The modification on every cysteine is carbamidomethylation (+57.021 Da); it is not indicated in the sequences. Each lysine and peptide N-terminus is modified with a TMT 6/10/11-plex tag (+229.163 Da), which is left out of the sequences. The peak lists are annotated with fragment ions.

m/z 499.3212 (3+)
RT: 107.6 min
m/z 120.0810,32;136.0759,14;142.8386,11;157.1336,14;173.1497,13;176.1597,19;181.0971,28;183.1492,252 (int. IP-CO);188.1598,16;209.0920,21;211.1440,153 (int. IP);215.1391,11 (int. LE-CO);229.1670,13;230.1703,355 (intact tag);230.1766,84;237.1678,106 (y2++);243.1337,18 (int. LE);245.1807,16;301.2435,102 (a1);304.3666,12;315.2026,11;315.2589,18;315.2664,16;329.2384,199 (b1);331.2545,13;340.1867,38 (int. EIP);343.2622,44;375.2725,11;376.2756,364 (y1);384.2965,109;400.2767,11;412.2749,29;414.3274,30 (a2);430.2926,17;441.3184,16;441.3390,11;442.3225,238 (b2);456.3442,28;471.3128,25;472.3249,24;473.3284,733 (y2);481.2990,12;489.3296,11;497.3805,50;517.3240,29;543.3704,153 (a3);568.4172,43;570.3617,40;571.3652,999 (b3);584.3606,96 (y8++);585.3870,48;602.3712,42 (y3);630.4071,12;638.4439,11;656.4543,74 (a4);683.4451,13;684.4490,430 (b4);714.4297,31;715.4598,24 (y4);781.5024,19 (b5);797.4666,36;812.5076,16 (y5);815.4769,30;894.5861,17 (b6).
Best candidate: VLEIPLEPK - confident, 99%
Mods: only the fixed ones
Elemental formula: C65[13C]8H124N12[15N]2O18
Calculated mass: 1494.9427 Da
Precursor mass error: -0.6 ppm
Share of listed intensity explained: 81%
From protein: Nuclear factor of activated T-cells, cytoplasmic 2 (NFATC2, Q13469)
Residues: 498-506
Organism: Homo sapiens
Measured neutral mass: 1494.942 Da
Stretches of unproven order: none

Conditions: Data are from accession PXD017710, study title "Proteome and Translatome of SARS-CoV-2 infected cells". Sample organism: Homo sapiens. Recorded for this sample: run type: fraction series; material: cells; fraction: 5. Protease used: trypsin. The peptide ions were fragmented by HCD; the mass spectrometer was Q Exactive HF.